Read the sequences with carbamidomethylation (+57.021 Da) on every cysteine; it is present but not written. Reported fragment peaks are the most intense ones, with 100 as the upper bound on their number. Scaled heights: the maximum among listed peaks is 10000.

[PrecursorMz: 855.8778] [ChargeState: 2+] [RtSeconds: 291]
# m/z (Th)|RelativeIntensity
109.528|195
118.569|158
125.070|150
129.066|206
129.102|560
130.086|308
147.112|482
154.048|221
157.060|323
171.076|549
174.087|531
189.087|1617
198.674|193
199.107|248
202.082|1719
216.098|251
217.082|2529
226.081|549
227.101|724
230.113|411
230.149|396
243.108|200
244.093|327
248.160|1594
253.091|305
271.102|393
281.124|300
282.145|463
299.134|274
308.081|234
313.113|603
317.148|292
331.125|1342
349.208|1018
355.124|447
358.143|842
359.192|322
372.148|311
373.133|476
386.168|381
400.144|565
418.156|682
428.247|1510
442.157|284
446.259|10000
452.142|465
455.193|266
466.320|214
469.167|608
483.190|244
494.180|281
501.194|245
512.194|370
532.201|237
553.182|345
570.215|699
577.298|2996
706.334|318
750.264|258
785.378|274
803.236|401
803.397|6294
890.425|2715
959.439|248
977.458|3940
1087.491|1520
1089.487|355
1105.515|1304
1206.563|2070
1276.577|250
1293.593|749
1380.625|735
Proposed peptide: SENSSTQSSPEMPTTK, 99%
Molecular formula: C67H111N19O31S
Calculated monoisotopic mass: 1709.7414 Da
Error: -0.2 ppm
Neutral mass: 1709.741 Da
Ions assigned: 129.10 y1-H2O; 130.09 y1-NH3; 147.11 y1; 174.09 int(NS-CO); 189.09 a2; 199.11 int(PT); 202.08 int(NS); 216.10 int(QS); 217.08 b2; 226.08 int(EN-H2O); 227.10 int(PE); 230.11 int(TQ); 230.15 y2-H2O; 244.09 int(EN); 248.16 y2; 313.11 b3-H2O; 331.13 b3; 349.21 y3; 358.14 int(PEM); 400.14 b4-H2O; 418.16 b4; 428.25 y4-H2O; 446.26 y4; 455.19 int(PEMP); 577.30 y5; 785.38 y7-H2O; 803.40 y7; 890.43 y8; 959.44 y9-H2O; 977.46 y9; 1105.52 y10; 1206.56 y11; 1276.58 y12-NH3; 1293.59 y12; 1380.63 y13

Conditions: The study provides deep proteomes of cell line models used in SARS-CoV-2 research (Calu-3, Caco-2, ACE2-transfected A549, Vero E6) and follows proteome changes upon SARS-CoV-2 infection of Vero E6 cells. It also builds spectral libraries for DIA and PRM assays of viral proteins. Protein digestion was performed with trypsin. The peptides were measured on Orbitrap Fusion Lumos.